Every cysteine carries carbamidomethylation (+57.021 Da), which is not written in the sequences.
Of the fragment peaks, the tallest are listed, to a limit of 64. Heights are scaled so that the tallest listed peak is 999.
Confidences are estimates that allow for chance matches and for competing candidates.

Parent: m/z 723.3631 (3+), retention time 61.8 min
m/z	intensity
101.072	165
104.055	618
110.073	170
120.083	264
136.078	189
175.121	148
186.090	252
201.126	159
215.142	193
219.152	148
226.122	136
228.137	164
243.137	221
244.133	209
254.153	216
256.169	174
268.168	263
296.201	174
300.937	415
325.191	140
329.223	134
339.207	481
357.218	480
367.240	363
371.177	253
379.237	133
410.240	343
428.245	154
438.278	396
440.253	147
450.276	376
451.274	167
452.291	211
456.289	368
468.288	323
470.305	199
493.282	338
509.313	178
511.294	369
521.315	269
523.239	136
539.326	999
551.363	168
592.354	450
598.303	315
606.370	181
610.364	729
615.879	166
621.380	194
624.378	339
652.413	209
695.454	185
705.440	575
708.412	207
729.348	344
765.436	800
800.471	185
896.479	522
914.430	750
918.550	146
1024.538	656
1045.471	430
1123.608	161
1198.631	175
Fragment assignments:
y1+ +R 175.121
y3+ +YL 451.274
y5+ +GL 621.380
y6+ +S 708.412
y7+ +G 765.436
y8+ +M 896.479
y9+ +Q 1024.538
y10+ +V 1123.608
b5+ 598.303
b6+ +M 729.348
b8+ +GQ 914.430
b9+ +M 1045.471
b9++ 523.239
immonium Q 101.072
immonium M 104.055
immonium H 110.073
immonium F 120.083
immonium Y 136.078
Putative peptide: HVFDVMGQMVQMGSGLYLR
Probability: 0.99
Monoisotopic mass: 2167.0377 Da | Precursor mass error: +13.7 ppm | Source protein: DUF1934 domain-containing protein (RAK27_09505, A0AAW9JUF0) | Residues: 26-44 | Protein's organism: Carnobacterium maltaromaticum | Residues whose order the peaks leave open: H1-V5, G7-Q8, G15-L16, Y17-L18

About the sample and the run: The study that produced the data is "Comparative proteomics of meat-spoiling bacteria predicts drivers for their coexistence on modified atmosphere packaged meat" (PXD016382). Sample details: material: bacterial cells; medium: meat simulation medium; time: exponential growth phase. The protein sample was treated with trypsin for digestion. MS/MS on Q Exactive HF-X, fragmentation by HCD.